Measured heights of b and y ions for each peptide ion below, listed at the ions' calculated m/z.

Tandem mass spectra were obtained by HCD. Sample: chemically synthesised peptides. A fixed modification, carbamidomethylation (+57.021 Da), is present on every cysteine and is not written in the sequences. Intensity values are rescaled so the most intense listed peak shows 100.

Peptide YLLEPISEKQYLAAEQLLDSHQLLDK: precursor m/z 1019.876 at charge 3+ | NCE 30
147.113[10] [y1],
262.140[15] [y2],
277.155[100] [b2],
375.224[8] [y3],
390.239[33] [b3],
420.732[2] [y7++],
488.308[10] [y4],
519.281[18] [b4],
534.788[5] [y9++],
591.330[2] [y10++],
616.366[11] [y5],
655.359[2] [y11++],
719.880[2] [y12++],
729.418[2] [b6],
753.425[7] [y6],
755.399[6] [y13++],
810.438[2] [b14++],
840.457[23] [y7],
847.460[25] [y15++],
955.484[33] [y8],
995.530[2] [b17++],
1068.568[32] [y9],
1181.652[13] [y10],
1201.646[3] [b10],
1270.174[26] [y22++],
1285.661[2] [b22++],
1309.711[7] [y11],
1334.695[3] [y23++],
1364.710[5] [b11],
1438.754[10] [y12],
1509.791[9] [y13],
1580.828[7] [y14],
1693.912[2] [y15]

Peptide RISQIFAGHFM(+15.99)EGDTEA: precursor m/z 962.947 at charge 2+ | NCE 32
219.098[4] [y2],
270.192[4] [b2],
357.224[4] [b3],
485.283[13] [b4],
505.780[52] [b9++],
579.314[47] [b10++],
598.367[46] [b5],
652.832[70] [b11++],
745.436[49] [b6],
745.864[27] [b13++],
768.272[5] [y7],
803.378[81] [b14++],
816.473[63] [b7],
853.901[24] [b15++],
873.494[58] [b8],
918.423[30] [b16++],
1010.553[100] [b9],
1052.399[6] [y9],
1109.420[14] [y10],
1157.621[45] [b10],
1180.458[5] [y11],
1304.657[5] [b11]

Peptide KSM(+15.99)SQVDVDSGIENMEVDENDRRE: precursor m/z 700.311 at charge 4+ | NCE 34
148.060[53] [y1],
216.134[5] [b2],
230.635[6] [y3++],
289.634[8] [b5++],
304.162[8] [y2],
339.168[4] [b6++],
345.170[10] [y5++],
363.170[7] [b3],
396.681[10] [b7++],
409.691[24] [y6++],
460.263[27] [y3],
516.739[20] [y8++],
575.290[8] [y4],
578.260[33] [b5],
581.260[21] [y9++],
646.780[19] [y10++],
677.329[26] [b6],
689.333[4] [y5],
703.802[63] [y11++],
768.323[100] [y12++],
792.356[76] [b7],
818.375[9] [y6],
824.865[24] [y13++],
853.376[45] [y14++],
891.424[14] [b8],
896.892[61] [y15++],
954.405[47] [y16++],
1003.940[8] [y17++],
1006.451[6] [b9],
1061.453[9] [y18++],
1150.505[4] [b11]

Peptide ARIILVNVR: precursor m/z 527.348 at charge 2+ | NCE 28
175.119[100] [y1],
228.146[26] [b2],
274.187[6] [y2],
333.737[5] [b6++],
341.230[5] [b3],
388.230[9] [y3],
390.758[4] [b7++],
454.314[9] [b4],
487.299[24] [y4],
567.398[16] [b5],
600.383[39] [y5],
666.466[22] [b6],
713.467[42] [y6],
780.509[40] [b7],
826.551[68] [y7]

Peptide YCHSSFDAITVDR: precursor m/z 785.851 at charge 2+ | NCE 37
175.119[55] [y1],
290.146[7] [y2],
324.101[4] [b2],
389.214[3] [y3],
461.160[14] [b3],
490.262[16] [y4],
548.192[3] [b4],
603.346[6] [y5],
624.304[18] [y11++],
674.383[62] [y6],
704.320[6] [y12++],
789.410[21] [y7],
897.320[3] [b7],
936.479[24] [y8],
1023.511[48] [y9],
1110.543[100] [y10],
1247.601[25] [y11]